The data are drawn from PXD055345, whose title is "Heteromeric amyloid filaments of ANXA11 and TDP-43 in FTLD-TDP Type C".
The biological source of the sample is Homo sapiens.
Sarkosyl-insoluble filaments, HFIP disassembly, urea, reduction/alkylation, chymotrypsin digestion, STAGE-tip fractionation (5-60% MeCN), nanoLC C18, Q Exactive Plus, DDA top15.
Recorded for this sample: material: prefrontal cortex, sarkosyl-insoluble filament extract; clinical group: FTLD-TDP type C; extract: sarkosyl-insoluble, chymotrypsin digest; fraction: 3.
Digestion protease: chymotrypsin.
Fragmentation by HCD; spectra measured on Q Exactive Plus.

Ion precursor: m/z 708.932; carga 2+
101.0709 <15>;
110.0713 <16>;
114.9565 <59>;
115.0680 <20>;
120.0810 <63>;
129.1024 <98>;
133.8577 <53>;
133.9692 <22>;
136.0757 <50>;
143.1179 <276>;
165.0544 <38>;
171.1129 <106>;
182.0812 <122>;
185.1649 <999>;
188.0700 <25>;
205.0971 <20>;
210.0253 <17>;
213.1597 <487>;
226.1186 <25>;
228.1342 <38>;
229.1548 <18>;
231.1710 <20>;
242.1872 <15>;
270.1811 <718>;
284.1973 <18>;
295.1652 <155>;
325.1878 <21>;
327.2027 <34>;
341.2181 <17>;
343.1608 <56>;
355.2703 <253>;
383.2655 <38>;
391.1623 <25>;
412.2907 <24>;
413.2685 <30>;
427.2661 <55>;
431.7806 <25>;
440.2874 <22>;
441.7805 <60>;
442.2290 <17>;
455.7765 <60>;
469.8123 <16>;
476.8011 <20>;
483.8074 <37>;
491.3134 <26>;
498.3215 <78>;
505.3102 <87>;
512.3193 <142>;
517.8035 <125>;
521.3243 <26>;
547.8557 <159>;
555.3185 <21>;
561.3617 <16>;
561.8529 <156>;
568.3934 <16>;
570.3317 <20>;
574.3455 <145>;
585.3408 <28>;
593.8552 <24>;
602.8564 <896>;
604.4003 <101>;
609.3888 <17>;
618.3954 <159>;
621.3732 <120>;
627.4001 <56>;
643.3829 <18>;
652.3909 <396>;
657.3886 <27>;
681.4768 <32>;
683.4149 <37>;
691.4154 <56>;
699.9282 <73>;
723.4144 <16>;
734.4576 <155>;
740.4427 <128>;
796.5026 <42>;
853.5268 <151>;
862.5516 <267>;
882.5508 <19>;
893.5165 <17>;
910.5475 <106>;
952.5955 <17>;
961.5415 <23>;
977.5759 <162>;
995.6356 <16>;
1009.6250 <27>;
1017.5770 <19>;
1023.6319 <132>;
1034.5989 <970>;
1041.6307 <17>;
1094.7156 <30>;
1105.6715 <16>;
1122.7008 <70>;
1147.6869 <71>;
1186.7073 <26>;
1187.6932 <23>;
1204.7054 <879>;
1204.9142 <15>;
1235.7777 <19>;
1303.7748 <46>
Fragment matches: 182.08 = y1; 295.17 = y2; 621.37 = y5; 734.46 = y6; 862.55 = y7; 431.78 = y7++; 977.58 = y8; 1034.60 = y9; 517.80 = y9++; 1147.69 = y10; 574.35 = y10++; 1204.71 = y11; 602.86 = y11++; 1303.77 = y12; 652.39 = y12++; 213.16 = b2; 270.18 = b3; 383.27 = b4; 440.29 = b5; 555.32 = b6; 683.41 = b7; 952.60 = b9; 476.80 = b9++; 1009.63 = b10; 505.31 = b10++; 1122.70 = b11; 561.85 = b11++; 1235.78 = b12; 618.40 = b12++; 1017.58 = y9-NH3; 593.86 = y11-H2O++; 643.38 = y12-H2O++; 1105.67 = b11-NH3; 609.39 = b12-H2O++; 185.16 = a2; 242.19 = a3; 355.27 = a4; 412.29 = a5; 699.93 = prec-H2O++; 143.12 = GI-CO internal; 171.11 = GI internal; 228.13 = GIG internal; 284.20 = GIL internal; 327.20 = VGIG internal; 343.16 = GIGD internal; 136.08 = imm. Y
Sequence: LVGIGDKIRGILY
Estimated probability: 99%
PTMs: none; Elemental formula: C66H113N17O17; Theoretical neutral mass: 1415.8500 Da; Share of listed intensity explained: 78%; Backbone bonds with an ion: 12 of 12; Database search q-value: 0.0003; Organism: Homo sapiens; Termini: one end was not made by the enzyme; Residues whose order the peaks leave open: none